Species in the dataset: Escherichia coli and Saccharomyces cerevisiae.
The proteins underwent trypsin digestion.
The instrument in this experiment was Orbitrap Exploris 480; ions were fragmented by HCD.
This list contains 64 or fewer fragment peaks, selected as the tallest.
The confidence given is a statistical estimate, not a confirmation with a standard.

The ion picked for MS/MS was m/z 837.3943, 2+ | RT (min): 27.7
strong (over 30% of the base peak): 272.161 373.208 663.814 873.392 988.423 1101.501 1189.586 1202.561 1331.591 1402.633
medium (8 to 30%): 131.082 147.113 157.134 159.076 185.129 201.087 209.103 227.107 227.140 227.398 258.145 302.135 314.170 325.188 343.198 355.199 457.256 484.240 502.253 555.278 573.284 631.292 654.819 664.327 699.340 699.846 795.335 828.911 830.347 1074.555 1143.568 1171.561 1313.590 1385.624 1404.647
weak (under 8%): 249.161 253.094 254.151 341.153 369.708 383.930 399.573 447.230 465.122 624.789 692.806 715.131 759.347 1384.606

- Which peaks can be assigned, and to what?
  131.082 a_2, 147.113 y_1, 157.134 AL-CO internal, 159.076 b_2, 185.129 AL internal, 201.087 AE internal, 254.151 b_3-H2O, 258.145 y_2-H2O, 272.161 b_3, 302.135 AET internal, 314.170 LAE internal, 325.188 b_4-H2O, 343.198 b_4, 355.199 y_3-H2O, 373.208 y_3, 484.240 y_4-H2O, 502.253 y_4, 555.278 b_6-H2O, 573.284 b_6, 631.292 y_5, 692.806 y_12-H2O++, 759.347 y_6, 873.392 y_7, 988.423 y_8, 1101.501 y_9, 1202.561 y_10, 1313.590 y_11-H2O, 1331.591 y_11, 1384.606 y_12-H2O, 1385.624 y_12-NH3, 1402.633 y_12

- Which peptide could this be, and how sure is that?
  SALAETLDNQEEPEK
Reliability: 99%

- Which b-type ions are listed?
  b2, b3, b4 and b6.

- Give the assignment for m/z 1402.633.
  Ion: y_12. m/z: 1402.633. Corresponds to the last 12 residues (AETLDNQEEPEK), charge 1+.